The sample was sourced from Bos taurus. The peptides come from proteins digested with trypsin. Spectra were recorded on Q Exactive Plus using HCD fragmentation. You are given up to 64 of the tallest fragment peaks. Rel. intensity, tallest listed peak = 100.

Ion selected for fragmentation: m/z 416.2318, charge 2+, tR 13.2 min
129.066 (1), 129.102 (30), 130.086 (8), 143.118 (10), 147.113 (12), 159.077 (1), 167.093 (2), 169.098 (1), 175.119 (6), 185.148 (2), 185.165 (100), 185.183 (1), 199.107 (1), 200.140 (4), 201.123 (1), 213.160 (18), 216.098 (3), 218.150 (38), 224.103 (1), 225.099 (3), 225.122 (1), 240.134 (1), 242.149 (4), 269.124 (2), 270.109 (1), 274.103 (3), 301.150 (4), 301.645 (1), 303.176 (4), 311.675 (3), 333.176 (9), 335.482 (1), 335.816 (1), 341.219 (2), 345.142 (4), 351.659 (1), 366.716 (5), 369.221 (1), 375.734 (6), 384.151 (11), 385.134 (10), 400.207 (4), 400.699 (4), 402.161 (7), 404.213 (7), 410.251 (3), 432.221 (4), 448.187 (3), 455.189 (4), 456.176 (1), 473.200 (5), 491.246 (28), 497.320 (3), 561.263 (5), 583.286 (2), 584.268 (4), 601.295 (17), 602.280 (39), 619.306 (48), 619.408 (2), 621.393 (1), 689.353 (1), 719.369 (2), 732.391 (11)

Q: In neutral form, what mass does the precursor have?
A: With 1.00728 as the proton mass, (m/z − 1.00728) × 2 = 830.449 Da.

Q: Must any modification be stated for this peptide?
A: No, none to report.

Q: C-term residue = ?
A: Residue: lysine (K).

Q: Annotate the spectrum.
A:
147.11  y1
218.15  y2
333.18  y3
404.21  y4
491.25  y5
619.31  y6
732.39  y7
213.16  b2
341.22  b3
129.10  y1-H2O
130.09  y1-NH3
200.14  y2-H2O
201.12  y2-NH3
601.30  y6-H2O
602.28  y6-NH3
301.15  y6-H2O 2+
301.65  y6-NH3 2+
185.17  a2
159.08  int(SA)
216.10  int(QS)
242.15  int(IQ)
274.10  int(SAD)
345.14  int(SADA)
402.16  int(QSAD)

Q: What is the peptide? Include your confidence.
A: VIQSADAK, probability 99%

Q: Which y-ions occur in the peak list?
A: y1, y2, y3, y4, y5, y6 and y7.

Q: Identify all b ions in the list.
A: b2 and b3.

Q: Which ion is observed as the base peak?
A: The signal at m/z 185.165 corresponds to a2, namely the first 2 residues (VI), charge 1+, minus CO.